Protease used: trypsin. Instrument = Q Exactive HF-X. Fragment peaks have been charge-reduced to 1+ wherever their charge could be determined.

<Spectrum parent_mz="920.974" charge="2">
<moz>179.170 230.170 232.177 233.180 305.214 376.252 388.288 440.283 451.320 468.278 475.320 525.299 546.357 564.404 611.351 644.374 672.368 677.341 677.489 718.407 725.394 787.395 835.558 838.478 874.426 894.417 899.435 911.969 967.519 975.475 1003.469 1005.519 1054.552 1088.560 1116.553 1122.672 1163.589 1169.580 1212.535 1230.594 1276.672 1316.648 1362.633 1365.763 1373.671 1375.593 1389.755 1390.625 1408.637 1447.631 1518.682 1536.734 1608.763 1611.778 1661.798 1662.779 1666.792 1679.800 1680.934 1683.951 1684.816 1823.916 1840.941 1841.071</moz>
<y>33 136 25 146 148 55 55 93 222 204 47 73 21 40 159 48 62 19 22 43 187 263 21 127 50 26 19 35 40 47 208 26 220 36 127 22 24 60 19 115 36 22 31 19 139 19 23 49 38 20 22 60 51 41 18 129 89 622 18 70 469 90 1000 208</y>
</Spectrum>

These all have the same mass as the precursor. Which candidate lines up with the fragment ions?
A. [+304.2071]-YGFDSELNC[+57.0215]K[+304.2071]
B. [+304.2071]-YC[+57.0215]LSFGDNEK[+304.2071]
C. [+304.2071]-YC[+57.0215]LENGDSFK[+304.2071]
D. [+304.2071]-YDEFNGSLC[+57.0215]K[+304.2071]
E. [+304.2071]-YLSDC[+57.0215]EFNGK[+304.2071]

Result: A, [+304.2071]-YGFDSELNC[+57.0215]K[+304.2071].

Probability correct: 99%
Assignments:
| m/z | ion |
|---|---|
| 305.214 | cleaved tag |
| 440.283 | a_1 |
| 451.320 | y_1 |
| 468.278 | b_1 |
| 525.299 | b_2 |
| 611.351 | y_2 |
| 644.374 | a_3 |
| 672.368 | b_3 |
| 725.394 | y_3 |
| 787.395 | b_4 |
| 838.478 | y_4 |
| 874.426 | b_5 |
| 911.969 | p-H2O(2+) |
| 967.519 | y_5 |
| 975.475 | a_6 |
| 1003.469 | b_6 |
| 1054.552 | y_6 |
| 1088.560 | a_7 |
| 1116.553 | b_7 |
| 1169.580 | y_7 |
| 1230.594 | b_8 |
| 1316.648 | y_8 |
| 1362.633 | a_9 |
| 1373.671 | y_9 |
| 1390.625 | b_9 |
| 1840.941 | p |